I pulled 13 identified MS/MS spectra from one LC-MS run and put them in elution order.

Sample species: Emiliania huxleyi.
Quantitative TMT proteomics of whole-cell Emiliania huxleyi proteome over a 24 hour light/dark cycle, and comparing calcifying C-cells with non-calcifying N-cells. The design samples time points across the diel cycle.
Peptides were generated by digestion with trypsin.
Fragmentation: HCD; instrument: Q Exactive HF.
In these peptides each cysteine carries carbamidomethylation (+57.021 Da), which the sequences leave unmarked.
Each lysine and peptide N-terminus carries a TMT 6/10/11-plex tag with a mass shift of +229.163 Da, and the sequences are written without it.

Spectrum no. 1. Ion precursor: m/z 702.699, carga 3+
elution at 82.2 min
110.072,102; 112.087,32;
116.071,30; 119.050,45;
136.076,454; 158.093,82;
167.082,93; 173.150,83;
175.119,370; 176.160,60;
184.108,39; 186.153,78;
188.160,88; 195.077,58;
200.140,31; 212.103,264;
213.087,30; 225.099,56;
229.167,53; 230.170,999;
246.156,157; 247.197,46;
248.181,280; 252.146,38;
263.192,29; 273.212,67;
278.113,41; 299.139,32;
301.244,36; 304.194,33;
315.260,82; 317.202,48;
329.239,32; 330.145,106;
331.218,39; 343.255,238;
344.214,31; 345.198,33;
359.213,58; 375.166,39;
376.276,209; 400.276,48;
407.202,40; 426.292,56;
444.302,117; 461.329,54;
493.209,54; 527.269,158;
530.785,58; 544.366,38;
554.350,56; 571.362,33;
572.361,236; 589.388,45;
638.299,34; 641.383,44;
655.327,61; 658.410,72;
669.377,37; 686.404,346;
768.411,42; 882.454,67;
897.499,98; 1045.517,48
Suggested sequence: LTQNPNYYNLQGASHR picked at isotope +1
Confidence: high
Chemical formula: C89[13C]4H142N27[15N]O28
Calculated monoisotopic mass: 2104.0653 Da
Stretches of unproven order: P5-N6, G12-H15
Peak assignments:
110.072 imm. H
112.087 imm. R-17
136.076 imm. Y
158.093 y1-17
175.119 y1
184.108 internal-NP-28
212.103 internal-NP
225.099 internal-SH
230.170 tag ion
278.113 internal-NY
315.260 a1
343.255 b1
375.166 internal-PNY
426.292 b2-18
444.302 b2
527.269 y5
544.366 a3
554.350 b3-18
572.361 b3
638.299 y6-17
655.327 y6
658.410 a4
669.377 b4-17
686.404 b4
768.411 y7
882.454 y8
897.499 b6
1045.517 y9

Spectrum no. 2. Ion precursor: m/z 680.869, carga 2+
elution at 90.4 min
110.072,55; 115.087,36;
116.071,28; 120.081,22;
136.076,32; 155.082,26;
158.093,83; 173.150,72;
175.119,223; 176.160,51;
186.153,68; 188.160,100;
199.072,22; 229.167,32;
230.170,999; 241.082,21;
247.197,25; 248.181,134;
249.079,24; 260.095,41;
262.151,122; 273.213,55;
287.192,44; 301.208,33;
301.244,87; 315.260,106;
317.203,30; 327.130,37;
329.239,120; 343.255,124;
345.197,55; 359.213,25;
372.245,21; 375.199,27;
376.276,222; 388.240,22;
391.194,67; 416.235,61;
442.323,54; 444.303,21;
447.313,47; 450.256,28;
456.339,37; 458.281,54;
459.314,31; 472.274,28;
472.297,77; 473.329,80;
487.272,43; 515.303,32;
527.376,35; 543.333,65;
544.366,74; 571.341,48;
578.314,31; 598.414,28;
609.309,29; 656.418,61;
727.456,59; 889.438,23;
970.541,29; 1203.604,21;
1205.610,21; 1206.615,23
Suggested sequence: LLAAEEEAER picked at isotope +1
Confidence: fairly high
Chemical formula: C55[13C]4H99N14[15N]O21
Calculated monoisotopic mass: 1358.7244 Da
Stretches of unproven order: A8-E9
Peak assignments:
158.093 y1-17
175.119 y1
230.170 tag ion
315.260 a1
343.255 b1
375.199 y3
456.339 b2
527.376 b3
598.414 b4
727.456 b5

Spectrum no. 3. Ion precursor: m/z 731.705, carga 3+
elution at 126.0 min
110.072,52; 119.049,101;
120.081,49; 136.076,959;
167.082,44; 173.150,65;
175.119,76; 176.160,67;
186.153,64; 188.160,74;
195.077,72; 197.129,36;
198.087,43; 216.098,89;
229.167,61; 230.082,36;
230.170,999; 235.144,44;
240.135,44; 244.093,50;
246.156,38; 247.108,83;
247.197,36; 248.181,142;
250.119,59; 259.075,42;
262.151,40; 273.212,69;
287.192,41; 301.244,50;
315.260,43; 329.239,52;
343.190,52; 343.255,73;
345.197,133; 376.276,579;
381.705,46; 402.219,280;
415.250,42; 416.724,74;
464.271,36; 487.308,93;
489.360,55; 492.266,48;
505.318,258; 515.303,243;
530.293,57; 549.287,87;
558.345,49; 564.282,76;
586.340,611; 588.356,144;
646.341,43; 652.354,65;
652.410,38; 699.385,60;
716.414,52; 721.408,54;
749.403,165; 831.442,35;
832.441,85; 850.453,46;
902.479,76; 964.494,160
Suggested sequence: GDIAYTNYVADQM[+15.9949]EK picked at isotope +1
Confidence: high
Chemical formula: C90[13C]8H152N20[15N]2O32S
Calculated monoisotopic mass: 2191.0873 Da
Stretches of unproven order: Y8-Q12
Peak assignments:
136.076 imm. Y
198.087 internal-TN-18
216.098 internal-TN
230.170 tag ion
244.093 internal-DQ
287.192 b1
376.276 y1
381.705 y4-18^2+
402.219 b2
487.308 a3
505.318 y2
515.303 b3
558.345 a4
586.340 b4
588.356 y3-64
652.354 y3
716.414 y4-64
721.408 a5
749.403 b5
831.442 y5-64
832.441 b6-18
850.453 b6
902.479 y6-64
964.494 b7

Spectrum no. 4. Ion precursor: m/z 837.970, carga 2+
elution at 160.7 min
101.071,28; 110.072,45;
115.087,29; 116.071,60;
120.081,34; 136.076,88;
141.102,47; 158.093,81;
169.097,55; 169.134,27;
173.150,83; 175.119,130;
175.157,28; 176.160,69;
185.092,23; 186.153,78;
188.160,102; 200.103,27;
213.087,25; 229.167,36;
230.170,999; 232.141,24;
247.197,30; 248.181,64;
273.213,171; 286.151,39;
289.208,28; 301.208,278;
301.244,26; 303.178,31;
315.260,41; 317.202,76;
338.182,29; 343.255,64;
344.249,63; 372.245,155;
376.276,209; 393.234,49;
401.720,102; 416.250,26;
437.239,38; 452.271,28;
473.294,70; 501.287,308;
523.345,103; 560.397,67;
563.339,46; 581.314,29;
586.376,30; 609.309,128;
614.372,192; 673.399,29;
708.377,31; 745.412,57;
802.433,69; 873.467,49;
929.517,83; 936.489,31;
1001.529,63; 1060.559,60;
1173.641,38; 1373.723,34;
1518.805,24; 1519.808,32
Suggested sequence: AAELMGAQLSAVAGR picked at isotope +1
Confidence: high
Chemical formula: C68[13C]4H125N20[15N]O22S
Calculated monoisotopic mass: 1672.9133 Da
Protein match: Mitochondrial processing peptidase alpha subunit (EMIHUDRAFT_254142, R1CZI9)
Stretches of unproven order: L9-V12
Peak assignments:
101.071 imm. Q
158.093 y1-17
175.119 y1
230.170 tag ion
232.141 y2
273.213 a1
286.151 y3-17
301.208 b1
303.178 y3
344.249 a2
372.245 b2
473.294 a3
501.287 b3
586.376 a4
614.372 b4
673.399 y7
745.412 b5
802.433 b6
873.467 b7
929.517 y10
1001.529 b8
1060.559 y11
1173.641 y12
1373.723 y14

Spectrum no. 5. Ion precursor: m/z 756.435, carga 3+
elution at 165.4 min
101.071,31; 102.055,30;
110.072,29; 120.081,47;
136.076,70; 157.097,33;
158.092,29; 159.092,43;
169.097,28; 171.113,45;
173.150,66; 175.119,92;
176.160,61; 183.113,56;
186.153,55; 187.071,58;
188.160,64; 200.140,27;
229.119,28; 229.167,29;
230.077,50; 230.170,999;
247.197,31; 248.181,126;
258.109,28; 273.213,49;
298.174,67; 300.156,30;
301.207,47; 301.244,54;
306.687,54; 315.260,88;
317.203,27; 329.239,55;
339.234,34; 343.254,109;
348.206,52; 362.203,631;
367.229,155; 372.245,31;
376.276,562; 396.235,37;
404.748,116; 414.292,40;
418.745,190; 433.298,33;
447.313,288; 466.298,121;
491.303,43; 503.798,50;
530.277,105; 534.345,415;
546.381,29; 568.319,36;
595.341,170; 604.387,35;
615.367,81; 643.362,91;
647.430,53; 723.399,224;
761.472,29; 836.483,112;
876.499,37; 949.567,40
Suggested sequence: HVEQIIGEVGVDNLSAK picked at isotope +1
Confidence: high
Chemical formula: C94[13C]8H170N24[15N]2O31
Calculated monoisotopic mass: 2265.2734 Da
Stretches of unproven order: V9-V11
Peak assignments:
101.071 imm. Q
102.055 imm. E
110.072 imm. H
157.097 internal-VG
171.113 internal-IG
187.071 internal-GE
229.119 internal-VE
230.077 internal-DN
230.170 tag ion
258.109 internal-EQ
298.174 b3^2+
300.156 internal-IGE
339.234 a1
362.203 b4^2+
367.229 b1
376.276 y1
418.745 b5^2+
447.313 y2
466.298 b2
503.798 b7^2+
534.345 y3
568.319 b8^2+
595.341 b3
647.430 y4
723.399 b4
761.472 y5
836.483 b5
876.499 y6
949.567 b6

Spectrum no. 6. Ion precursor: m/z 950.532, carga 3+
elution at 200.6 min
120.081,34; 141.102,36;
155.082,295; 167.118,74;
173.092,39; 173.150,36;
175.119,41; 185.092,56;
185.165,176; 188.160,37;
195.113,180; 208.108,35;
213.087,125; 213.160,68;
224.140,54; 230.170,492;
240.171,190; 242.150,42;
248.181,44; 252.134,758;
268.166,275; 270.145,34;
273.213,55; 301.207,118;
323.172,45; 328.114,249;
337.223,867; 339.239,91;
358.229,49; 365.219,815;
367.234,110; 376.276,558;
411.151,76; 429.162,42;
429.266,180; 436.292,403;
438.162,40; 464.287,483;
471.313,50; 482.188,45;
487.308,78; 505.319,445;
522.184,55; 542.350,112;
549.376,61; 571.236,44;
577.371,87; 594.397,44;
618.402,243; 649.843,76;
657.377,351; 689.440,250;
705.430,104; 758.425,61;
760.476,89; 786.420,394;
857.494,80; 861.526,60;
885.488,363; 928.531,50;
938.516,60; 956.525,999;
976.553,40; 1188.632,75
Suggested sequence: AQLDEVAPPGLVIQPDDTAAIEK picked at isotope +1
Confidence: high
Chemical formula: C121[13C]8H212N28[15N]2O41
Calculated monoisotopic mass: 2847.5635 Da
Protein match: Uncharacterized protein (EMIHUDRAFT_455078, R1DLJ1)
Stretches of unproven order: P8-Q14, P15-D16
Peak assignments:
230.170 tag ion
252.134 internal-PPG
268.166 internal-VAP
273.213 a1
301.207 b1
323.172 internal-APPG
328.114 internal-PDD
365.219 internal-VAPP
367.234 internal-PGLV
376.276 y1
429.162 internal-PDDT
429.266 b2
464.287 internal-PPGLV
487.308 y2-18
505.319 y2
542.350 b3
571.236 internal-PDDTAA
577.371 internal-PPGLVI
618.402 y3
649.843 y10-18^2+
657.377 b4
689.440 y4
758.425 a5
760.476 y5
786.420 b5
857.494 a6
861.526 y6
885.488 b6
928.531 a7
938.516 b7-18
956.525 b7
976.553 y7
1188.632 y9

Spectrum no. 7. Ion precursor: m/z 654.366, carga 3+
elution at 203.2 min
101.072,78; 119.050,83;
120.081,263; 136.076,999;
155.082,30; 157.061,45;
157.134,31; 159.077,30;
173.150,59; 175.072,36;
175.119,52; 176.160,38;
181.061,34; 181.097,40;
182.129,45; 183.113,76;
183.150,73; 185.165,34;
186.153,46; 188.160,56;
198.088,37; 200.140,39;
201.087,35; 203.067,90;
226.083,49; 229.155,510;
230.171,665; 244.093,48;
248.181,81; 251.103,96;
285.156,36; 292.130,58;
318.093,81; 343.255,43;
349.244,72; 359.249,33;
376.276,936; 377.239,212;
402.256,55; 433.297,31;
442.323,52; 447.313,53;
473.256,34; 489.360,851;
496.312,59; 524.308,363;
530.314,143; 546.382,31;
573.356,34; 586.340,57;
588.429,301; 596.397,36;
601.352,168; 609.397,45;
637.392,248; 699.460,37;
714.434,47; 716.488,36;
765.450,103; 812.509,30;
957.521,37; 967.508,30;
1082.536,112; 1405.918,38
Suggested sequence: FFLQSDDYQVLK
Confidence: high
Chemical formula: C87[13C]8H143N17[15N]2O25
Calculated monoisotopic mass: 1960.0712 Da
Stretches of unproven order: S5-D6
Peak assignments:
101.072 imm. Q
120.081 imm. F
136.076 imm. Y
175.072 internal-SD-28
203.067 internal-SD
230.171 tag ion
292.130 internal-YQ
318.093 internal-SDD
349.244 a1
359.249 y1-17
376.276 y1
377.239 b1
489.360 y2
496.312 a2
524.308 b2
588.429 y3
609.397 a3
637.392 b3
699.460 y4-17
716.488 y4
765.450 b4
967.508 b6
1082.536 b7

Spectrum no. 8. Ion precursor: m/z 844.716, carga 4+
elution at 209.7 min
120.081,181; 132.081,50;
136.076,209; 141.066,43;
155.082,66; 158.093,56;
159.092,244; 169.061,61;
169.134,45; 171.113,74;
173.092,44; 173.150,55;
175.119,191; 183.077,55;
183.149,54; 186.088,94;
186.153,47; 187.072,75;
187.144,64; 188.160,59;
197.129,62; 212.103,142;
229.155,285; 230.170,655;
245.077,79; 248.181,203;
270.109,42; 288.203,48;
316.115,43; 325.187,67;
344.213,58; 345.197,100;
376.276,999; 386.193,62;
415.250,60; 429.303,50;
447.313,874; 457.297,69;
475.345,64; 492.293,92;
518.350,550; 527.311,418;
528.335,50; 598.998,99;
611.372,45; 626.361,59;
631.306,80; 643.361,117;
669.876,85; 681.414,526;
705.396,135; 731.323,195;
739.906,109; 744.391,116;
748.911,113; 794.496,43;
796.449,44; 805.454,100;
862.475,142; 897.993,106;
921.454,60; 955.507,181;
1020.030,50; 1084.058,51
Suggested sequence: DFFGKPTSASINADEAGALGATLYAAK picked at isotope +2
Confidence: high
Chemical formula: C144[13C]12H244N33[15N]3O46
Calculated monoisotopic mass: 3372.8174 Da
Protein match: Uncharacterized protein (EHUX00137_LOCUS20819, A0A7S3SHF0)
Stretches of unproven order: F2-K5, P6-T7, A16-G17, A18-T22
Peak assignments:
120.081 imm. F
136.076 imm. Y
155.082 internal-AT-18
158.093 internal-NA-28
171.113 internal-LG
173.092 internal-AT
186.088 internal-NA
187.072 internal-AD
230.170 tag ion
245.077 internal-DE
316.115 internal-ADE
345.197 b1
376.276 y1
429.303 y2-18
447.313 y2
518.350 y3
527.311 b5^2+
626.361 b7^2+
669.876 b8^2+
681.414 y4
705.396 b9^2+
739.906 b10-18^2+
748.911 b10^2+
794.496 y5
796.449 b11-18^2+
805.454 b11^2+
862.475 b12^2+
897.993 b13^2+
955.507 b14^2+
1020.030 b15^2+
1084.058 b17^2+

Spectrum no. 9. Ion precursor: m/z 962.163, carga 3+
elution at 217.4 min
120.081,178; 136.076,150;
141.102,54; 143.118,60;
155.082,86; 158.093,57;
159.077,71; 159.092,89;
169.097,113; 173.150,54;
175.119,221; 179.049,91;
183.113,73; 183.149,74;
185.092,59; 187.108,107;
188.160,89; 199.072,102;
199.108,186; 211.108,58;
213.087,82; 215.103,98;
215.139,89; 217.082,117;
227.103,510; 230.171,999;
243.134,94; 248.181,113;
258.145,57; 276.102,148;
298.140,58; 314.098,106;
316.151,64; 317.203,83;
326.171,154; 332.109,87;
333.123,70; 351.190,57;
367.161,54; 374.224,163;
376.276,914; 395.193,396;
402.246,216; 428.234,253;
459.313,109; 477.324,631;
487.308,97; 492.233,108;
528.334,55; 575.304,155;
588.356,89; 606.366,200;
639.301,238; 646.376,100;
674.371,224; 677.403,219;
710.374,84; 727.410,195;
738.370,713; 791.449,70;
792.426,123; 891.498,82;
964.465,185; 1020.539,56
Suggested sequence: M[+15.9949]DFVPEVSAVDTDVIEVDAETK picked at isotope +1
Confidence: high
Chemical formula: C120[13C]8H205N25[15N]2O45S
Calculated monoisotopic mass: 2882.4513 Da
Stretches of unproven order: M1-D2, P5-E6, V7-I15
Peak assignments:
120.081 imm. F
230.171 tag ion
258.145 internal-VSA
298.140 internal-EVS-18
314.098 internal-DTD-18
316.151 internal-EVS
326.171 internal-VPE
332.109 internal-DTD
376.276 y1
428.234 b2-64
459.313 y2-18
477.324 y2
492.233 b2
575.304 b3-64
588.356 y3-18
606.366 y3
639.301 b3
674.371 b4-64
677.403 y4
710.374 a4
738.370 b4
792.426 y5
891.498 y6
964.465 b6
1020.539 y7

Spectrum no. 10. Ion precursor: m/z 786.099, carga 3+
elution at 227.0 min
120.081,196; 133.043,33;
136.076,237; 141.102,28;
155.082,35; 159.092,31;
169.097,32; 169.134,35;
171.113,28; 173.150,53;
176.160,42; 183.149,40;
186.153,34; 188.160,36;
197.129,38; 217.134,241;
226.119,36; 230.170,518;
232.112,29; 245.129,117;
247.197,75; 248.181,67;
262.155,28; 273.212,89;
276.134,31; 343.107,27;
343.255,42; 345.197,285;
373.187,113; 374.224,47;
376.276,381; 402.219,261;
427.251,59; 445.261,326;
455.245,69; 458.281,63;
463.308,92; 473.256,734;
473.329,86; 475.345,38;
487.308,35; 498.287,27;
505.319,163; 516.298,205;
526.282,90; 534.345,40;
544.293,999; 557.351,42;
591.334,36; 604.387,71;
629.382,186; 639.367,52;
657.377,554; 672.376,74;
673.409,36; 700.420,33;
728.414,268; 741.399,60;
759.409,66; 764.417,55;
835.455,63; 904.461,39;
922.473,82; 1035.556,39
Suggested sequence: DLVDSYLLPFQACVEK picked at isotope +1
Confidence: high
Chemical formula: C102[13C]8H173N21[15N]2O31S
Calculated monoisotopic mass: 2354.2598 Da
Protein match: Fibronectin type III-like domain-containing protein (EMIHUDRAFT_466319, R1B2X9)
Stretches of unproven order: L8-Q11
Peak assignments:
120.081 imm. F
133.043 imm. C(cam)
136.076 imm. Y
230.170 tag ion
345.197 b1
373.187 internal-PFQ
376.276 y1
458.281 b2
473.256 y6-18^2+
487.308 y2-18
505.319 y2
557.351 b3
604.387 y3
672.376 b4
741.399 b5-18
759.409 b5
764.417 y4
835.455 y5
904.461 b6-18
922.473 b6
1035.556 b7

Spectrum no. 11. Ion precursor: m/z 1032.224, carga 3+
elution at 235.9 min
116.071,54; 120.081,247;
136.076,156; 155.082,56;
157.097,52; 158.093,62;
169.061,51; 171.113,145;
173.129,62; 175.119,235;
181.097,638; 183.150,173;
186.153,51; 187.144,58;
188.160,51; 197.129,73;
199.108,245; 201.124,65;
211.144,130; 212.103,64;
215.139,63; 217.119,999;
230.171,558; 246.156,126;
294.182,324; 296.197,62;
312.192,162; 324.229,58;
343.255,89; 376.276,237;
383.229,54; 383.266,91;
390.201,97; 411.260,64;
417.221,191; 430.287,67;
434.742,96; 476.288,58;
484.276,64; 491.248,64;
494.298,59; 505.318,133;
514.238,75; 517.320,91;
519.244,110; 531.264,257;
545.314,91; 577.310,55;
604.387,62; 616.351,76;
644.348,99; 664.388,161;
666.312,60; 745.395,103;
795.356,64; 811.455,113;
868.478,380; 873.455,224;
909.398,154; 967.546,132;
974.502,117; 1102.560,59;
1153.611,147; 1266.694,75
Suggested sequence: LSSFFGVEGIPTLVTVDGATGATINGNAR picked at isotope +1
Confidence: high
Chemical formula: C134[13C]4H222N35[15N]O44
Calculated monoisotopic mass: 3092.6345 Da
Stretches of unproven order: E8-G9, P11-D17, G18-A19, G21-A22, G26-N27
Peak assignments:
120.081 imm. F
158.093 y1-17
175.119 y1
230.171 tag ion
246.156 y2
294.182 internal-IPT-18
312.192 internal-IPT
343.255 b1
411.260 internal-PTLV
417.221 y4
430.287 b2
514.238 y5-17
517.320 b3
531.264 y5
644.348 y6
664.388 b4
745.395 y7
811.455 b5
868.478 b6
873.455 y9
967.546 b7
974.502 y10
1102.560 y12
1153.611 b9
1266.694 b10

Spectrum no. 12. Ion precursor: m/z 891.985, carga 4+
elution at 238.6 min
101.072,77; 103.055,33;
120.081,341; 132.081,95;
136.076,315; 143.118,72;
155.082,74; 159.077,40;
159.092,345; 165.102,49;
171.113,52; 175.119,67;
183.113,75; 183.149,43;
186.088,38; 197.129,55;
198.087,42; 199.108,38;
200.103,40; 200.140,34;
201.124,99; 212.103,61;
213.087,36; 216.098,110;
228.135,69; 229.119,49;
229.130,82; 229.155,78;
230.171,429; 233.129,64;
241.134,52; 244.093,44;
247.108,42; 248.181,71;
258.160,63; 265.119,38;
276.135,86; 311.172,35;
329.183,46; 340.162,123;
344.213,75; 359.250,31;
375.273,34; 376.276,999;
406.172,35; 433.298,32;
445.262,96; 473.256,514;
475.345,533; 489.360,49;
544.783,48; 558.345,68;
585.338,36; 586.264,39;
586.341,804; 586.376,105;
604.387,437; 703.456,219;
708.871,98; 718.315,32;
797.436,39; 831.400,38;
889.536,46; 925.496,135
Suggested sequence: NEIPGGQYTNLLFQASQLGLGDQWVEVK picked at isotope +2
Confidence: fairly high
Chemical formula: C156[13C]8H254N38[15N]2O48
Calculated monoisotopic mass: 3561.8873 Da
Stretches of unproven order: P4-G6, Y8-Q23
Peak assignments:
101.072 imm. Q
120.081 imm. F
136.076 imm. Y
143.118 internal-LG-28
155.082 internal-PG
159.077 internal-AS
159.092 imm. W
171.113 internal-LG
186.088 internal-GQ
198.087 internal-TN-18
200.103 internal-QA
200.140 internal-NL-28
201.124 internal-VE-28
212.103 internal-PGG
216.098 internal-TN
228.135 internal-NL
229.119 internal-VE
230.171 tag ion
244.093 internal-DQ
247.108 internal-YT-18
265.119 internal-YT
276.135 internal-FQ
311.172 internal-TNL-18
329.183 internal-TNL
340.162 internal-PGGQ
344.213 b1
359.250 y1-17
376.276 y1
406.172 internal-GGQY
445.262 a2
473.256 b2
475.345 y2
558.345 a3
586.341 b3
586.376 y3-18
604.387 y3
703.456 y4
797.436 b6
889.536 y5
925.496 b7

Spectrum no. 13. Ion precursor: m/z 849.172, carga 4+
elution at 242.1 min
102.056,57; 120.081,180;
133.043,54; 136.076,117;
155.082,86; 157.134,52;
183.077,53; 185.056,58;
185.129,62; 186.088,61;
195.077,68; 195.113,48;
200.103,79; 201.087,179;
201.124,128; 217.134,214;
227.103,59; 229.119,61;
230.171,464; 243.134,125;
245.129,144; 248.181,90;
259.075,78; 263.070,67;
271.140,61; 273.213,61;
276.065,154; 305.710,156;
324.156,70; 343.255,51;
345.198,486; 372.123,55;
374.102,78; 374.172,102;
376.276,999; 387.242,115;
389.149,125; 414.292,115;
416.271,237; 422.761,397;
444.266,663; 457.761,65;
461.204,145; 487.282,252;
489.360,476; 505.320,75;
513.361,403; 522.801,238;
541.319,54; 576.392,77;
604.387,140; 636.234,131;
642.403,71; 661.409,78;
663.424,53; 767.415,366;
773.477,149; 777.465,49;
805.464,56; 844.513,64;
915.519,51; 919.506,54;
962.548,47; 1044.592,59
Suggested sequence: DVPPEPFEM[+15.9949]DVAQALCDLEANSNDLK picked at isotope +2
Confidence: fairly high
Chemical formula: C140[13C]8H233N33[15N]2O51S2
Calculated monoisotopic mass: 3390.6365 Da
Protein match: HMG box domain-containing protein (EMIHUDRAFT_252069, R1FEL1)
Stretches of unproven order: P4-E5, P6-A20, S22-N23
Peak assignments:
102.056 imm. E
120.081 imm. F
133.043 imm. C(cam)
230.171 tag ion
271.140 internal-AQA
324.156 internal-PPE
345.198 b1
374.172 internal-EPF
376.276 y1
389.149 internal-LCD
416.271 a2
444.266 b2
489.360 y2
541.319 b3
604.387 y3
636.234 internal-PFEM[+15.9949]D
767.415 b5
805.464 y5
919.506 y6